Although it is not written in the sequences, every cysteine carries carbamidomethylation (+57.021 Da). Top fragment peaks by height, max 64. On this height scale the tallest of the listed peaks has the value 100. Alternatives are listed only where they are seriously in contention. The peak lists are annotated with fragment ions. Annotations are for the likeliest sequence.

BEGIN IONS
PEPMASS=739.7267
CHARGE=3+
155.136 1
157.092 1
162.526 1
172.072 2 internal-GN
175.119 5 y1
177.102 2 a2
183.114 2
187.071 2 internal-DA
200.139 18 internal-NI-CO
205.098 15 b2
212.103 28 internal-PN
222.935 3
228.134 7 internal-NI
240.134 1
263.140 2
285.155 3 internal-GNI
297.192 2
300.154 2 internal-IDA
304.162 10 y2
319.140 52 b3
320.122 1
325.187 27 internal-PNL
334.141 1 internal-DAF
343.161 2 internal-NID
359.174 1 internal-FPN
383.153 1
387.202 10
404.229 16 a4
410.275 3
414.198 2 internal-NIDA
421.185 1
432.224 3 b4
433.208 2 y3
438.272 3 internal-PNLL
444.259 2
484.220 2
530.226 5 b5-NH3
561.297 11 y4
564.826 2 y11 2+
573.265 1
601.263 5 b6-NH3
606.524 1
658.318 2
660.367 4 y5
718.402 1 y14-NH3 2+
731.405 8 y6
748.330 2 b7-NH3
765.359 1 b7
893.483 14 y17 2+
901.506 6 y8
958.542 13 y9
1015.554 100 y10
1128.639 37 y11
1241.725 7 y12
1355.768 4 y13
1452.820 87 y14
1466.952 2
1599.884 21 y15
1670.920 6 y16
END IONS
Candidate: FGNIDAFPNLLGGGLAVKEER
Certainty: 99%
Other possibilities: none
Modifications: none
Chemical formula: C100H157N27O30
Calculated mass: 2216.1590 Da
Mass error: -0.3 ppm
Bond coverage: 18 of 20
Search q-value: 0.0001
From protein: Heat shock protein Hsp20 (hsp20-4, A0A060HNB5)
Protein's organism: Nitrososphaera viennensis
Order not fixed by the main ion series: F1-G2, G14-L15

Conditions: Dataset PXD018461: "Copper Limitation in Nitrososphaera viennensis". Derived from Nitrososphaera viennensis EN76. Conditions of this sample: strain: EN76; material: cells; treatment: copper limitation (TETA chelator); time: 13 days; extract: TRIzol protein extract. Proteins were cut into peptides with trypsin. The peptides were measured on Q Exactive Plus. The software merged each recognised isotope cluster into one peak at charge 1.